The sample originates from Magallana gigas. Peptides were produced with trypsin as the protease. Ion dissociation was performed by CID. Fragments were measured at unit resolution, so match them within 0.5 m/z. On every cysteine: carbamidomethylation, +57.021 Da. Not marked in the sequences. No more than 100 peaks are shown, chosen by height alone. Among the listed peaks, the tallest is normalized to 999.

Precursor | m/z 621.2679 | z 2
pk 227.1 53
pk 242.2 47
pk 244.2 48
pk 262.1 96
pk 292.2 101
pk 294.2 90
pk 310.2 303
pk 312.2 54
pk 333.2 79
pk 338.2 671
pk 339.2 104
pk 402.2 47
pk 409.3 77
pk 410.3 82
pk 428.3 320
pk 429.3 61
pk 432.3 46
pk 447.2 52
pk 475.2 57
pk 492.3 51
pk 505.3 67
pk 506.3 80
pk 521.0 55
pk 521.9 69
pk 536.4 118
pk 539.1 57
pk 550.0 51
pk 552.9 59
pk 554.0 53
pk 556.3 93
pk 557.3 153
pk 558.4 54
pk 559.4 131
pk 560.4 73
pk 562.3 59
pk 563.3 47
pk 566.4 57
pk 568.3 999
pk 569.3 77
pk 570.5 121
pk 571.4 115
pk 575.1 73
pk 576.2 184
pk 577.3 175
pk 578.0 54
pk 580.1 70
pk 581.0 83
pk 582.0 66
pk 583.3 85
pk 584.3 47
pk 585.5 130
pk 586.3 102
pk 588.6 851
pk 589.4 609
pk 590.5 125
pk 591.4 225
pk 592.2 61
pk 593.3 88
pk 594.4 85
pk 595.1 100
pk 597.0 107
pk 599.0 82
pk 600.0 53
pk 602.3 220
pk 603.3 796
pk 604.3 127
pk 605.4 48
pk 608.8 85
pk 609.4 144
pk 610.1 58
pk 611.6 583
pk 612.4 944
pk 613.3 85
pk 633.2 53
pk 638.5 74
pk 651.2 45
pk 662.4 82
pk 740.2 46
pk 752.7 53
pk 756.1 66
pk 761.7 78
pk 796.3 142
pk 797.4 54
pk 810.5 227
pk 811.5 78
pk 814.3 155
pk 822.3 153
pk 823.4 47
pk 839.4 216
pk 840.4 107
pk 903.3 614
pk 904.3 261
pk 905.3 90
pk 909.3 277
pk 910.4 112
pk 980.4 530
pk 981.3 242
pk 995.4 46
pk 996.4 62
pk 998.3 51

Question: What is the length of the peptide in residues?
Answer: The peptide is 11 residues long.

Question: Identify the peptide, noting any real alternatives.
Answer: TCASCAYPSPK
Confidence: 99%

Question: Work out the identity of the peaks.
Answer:
428.3	y4
591.4	y5
662.4	y6
822.3	y7
909.3	y8
980.4	y9
262.1	b2
333.2	b3
580.1	b5
651.2	b6
814.3	b7
998.3	b9
227.1	y2-NH3
410.3	y4-H2O
402.2	b4-H2O
633.2	b6-H2O
796.3	b7-H2O
612.4	precursor-H2O²⁺
429.3	y4 iso1
592.2	y5 iso1
797.4	b7-H2O iso1
823.4	y7 iso1
910.4	y8 iso1
981.3	y9 iso1

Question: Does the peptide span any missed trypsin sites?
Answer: None.

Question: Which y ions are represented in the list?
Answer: y4, y5, y6, y7, y8 and y9.